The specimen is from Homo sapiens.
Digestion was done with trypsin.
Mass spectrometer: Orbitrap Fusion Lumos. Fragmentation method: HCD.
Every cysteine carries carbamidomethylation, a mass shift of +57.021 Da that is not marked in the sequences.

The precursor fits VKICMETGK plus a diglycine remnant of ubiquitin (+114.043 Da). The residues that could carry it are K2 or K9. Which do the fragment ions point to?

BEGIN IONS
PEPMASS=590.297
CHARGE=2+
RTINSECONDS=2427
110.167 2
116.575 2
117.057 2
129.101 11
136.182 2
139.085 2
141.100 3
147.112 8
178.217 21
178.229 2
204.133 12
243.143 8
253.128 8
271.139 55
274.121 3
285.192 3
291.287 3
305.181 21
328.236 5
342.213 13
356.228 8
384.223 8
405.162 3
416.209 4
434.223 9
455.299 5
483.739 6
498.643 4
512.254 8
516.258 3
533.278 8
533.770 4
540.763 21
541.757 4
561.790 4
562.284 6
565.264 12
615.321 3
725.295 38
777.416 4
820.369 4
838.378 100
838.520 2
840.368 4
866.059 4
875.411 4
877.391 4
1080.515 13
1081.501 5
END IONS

Agreement with y3 at 305.181, y6 at 725.295 and y7 at 838.378 is found for K2 but not for K9. The site is K2, that is, VK[GG]ICMETGK.

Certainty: 0.99
Peak assignments: 129.101 -> y1-H2O, 147.112 -> y1, 204.133 -> y2, 274.121 -> int. IC, 305.181 -> y3, 328.236 -> int. K[GG]I-CO, 342.213 -> b2, 356.228 -> int. K[GG]I, 405.162 -> int. ICM, 416.209 -> y4-H2O, 434.223 -> y4, 455.299 -> b3, 516.258 -> int. K[GG]IC, 540.763 -> y8 2+, 565.264 -> y5, 615.321 -> b4, 725.295 -> y6, 820.369 -> y7-H2O, 838.378 -> y7, 875.411 -> b6, 1080.515 -> y8